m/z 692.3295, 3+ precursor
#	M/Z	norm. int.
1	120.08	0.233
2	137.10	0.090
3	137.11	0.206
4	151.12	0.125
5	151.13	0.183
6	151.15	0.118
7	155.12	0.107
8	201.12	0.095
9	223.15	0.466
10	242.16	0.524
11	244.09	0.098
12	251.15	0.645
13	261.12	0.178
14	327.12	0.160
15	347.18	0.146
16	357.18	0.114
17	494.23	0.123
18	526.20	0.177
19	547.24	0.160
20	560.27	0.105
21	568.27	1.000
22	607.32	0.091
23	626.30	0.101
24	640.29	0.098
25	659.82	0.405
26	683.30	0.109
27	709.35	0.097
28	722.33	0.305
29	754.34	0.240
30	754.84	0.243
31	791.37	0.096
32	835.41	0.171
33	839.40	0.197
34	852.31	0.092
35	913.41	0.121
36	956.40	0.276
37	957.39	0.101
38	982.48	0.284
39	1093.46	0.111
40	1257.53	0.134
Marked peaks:
155.12  y1
242.16  y2
357.18  y3
568.27  y5
683.30  y6
956.40  y8
1093.46  y9
547.24  y9^2+
791.37  y13^2+
251.15  b2
494.23  b4
607.32  b5
722.33  b6
835.41  b7
982.48  b8
560.27  b9^2+
640.29  b10^2+
754.34  b12^2+
137.11  y1-H2O
347.18  b3-H2O
223.15  a2
244.09  NE internal
327.12  DPN internal
526.20  HC(+57.02)ID internal
120.08  imm F
754.84  b12^2+ isotope
Candidate: HLNEIDLFHC(+57.02)IDPNDSK(+8.01)
Certainty: very strong, 99%
PTMs: carbamidomethylation on C10 and a heavy SILAC label on K17; Calculated mass: 2073.9669 Da; Precursor error: -0.1 ppm; Matched intensity: 76%; From protein: Prostaglandin E synthase 3 (PTGES3, Q15185); Protein positions: 49-65; Neutral mass: 2073.967 Da

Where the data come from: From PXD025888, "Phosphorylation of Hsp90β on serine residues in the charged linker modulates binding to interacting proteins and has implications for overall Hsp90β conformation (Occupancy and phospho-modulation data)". The sample is from Homo sapiens. Data acquired on Orbitrap Fusion.